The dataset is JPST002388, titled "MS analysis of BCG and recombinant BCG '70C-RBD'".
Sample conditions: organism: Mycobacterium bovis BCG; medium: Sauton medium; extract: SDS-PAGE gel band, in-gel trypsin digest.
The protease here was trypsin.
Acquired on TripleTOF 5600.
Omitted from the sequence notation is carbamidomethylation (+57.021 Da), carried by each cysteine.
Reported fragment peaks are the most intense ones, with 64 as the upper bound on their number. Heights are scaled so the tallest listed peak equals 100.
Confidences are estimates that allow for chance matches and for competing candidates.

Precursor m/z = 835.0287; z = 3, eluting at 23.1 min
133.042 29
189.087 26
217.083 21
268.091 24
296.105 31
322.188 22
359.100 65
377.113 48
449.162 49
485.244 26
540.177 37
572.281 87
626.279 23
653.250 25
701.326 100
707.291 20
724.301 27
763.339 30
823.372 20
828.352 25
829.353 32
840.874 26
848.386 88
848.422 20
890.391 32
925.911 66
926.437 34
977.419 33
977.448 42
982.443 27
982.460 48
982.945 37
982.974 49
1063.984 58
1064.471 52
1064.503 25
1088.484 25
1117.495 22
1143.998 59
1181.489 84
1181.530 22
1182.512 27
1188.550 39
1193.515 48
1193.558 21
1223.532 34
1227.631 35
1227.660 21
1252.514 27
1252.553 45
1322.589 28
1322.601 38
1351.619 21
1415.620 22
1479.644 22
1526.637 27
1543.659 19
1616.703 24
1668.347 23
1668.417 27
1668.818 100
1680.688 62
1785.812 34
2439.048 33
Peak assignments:
Imm-C(cam)	133.042
a2	189.087
b2	217.083
y2	322.188
b3-H2O	359.100
b3	377.113
y3	485.244
b4	540.177
y4	572.281
b10^2+	626.279
b5	653.250
y5	701.326
b6	724.301
y12-H2O^2+	763.339
b7	823.372
b14^2+	828.352
precursor-NH3^3+	829.353
y13^2+	840.874
y6	848.386
y14^2+	890.391
y15^2+	925.911
y7	977.448
y16^2+	982.460
y17^2+	1063.984
b9	1088.484
y9-CH4SO	1117.495
y18^2+	1143.998
y9	1181.489
y10	1252.514
b11	1322.589
y11	1415.620
b13	1526.637
y12	1543.659
y13	1680.688
ID: DTCYIAVHQYAGM[Oxidation]EFESYFR, 99%
Modified residues: oxidation on M13
Molecular formula: C112H155N27O35S2
Monoisotopic mass: 2502.0620 Da
Error: +0.9 ppm
Matched intensity: 58%
Backbone bonds with an ion: 16 of 19
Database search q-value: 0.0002
Observed mass: 2502.064 Da